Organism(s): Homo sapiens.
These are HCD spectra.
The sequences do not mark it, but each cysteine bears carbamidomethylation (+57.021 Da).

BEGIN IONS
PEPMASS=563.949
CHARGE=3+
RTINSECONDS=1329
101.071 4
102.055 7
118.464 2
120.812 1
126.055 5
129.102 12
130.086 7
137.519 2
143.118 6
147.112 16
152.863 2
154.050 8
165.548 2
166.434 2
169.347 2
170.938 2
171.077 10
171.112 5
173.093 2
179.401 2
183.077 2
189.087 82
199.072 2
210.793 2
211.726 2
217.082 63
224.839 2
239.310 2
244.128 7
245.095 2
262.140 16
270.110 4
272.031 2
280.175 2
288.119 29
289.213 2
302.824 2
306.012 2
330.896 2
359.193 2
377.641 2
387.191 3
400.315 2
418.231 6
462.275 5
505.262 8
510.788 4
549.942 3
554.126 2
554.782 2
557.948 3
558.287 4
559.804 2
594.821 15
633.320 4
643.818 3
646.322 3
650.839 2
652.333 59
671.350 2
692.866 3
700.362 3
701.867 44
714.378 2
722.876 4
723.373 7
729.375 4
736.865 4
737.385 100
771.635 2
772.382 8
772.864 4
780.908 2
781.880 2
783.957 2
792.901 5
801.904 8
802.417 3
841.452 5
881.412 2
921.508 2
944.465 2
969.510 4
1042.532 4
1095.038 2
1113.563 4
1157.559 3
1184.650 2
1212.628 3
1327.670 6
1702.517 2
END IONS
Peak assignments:
ion	m/z
y1 +K	147.112
y2 +D	262.140
y4 +GV	418.231
y5 +S	505.262
y6 +Q	633.320
y12^2	594.821
y13^2 +D	652.333
y14^2 +V	701.867
y15^2 +A	737.385
y16^2 +E	801.904
b2 +SE	217.082
b3 +A	288.119
b4 +V	387.191
y1-H2O	129.102
y1-NH3	130.086
y2-H2O	244.128
y7-H2O	714.378
y13-NH3^2	643.818
y14-H2O^2	692.866
y16-H2O^2	792.901
b2-H2O	199.072
b3-H2O	270.110
a2	189.087
a4	359.193
precursor-H2O^3	557.948
AV-CO internal	143.118
AV internal	171.112
AT internal	173.093
immonium Q	101.071
immonium E	102.055
precursor-H2O^3 M+1	558.287
Peptide call: SEAVDATRGAVQSGVDK, confident
Mods: none
Formula: C68H116N22O28
Calculated mass: 1688.8329 Da
Explained intensity: 75%
Bonds covered: 10 of 16
Protein: Perilipin-3 (PLIN3, O60664)
Protein positions: 148-164
Taxon: Homo sapiens
Order taken from the database: A6-V11, G14-V15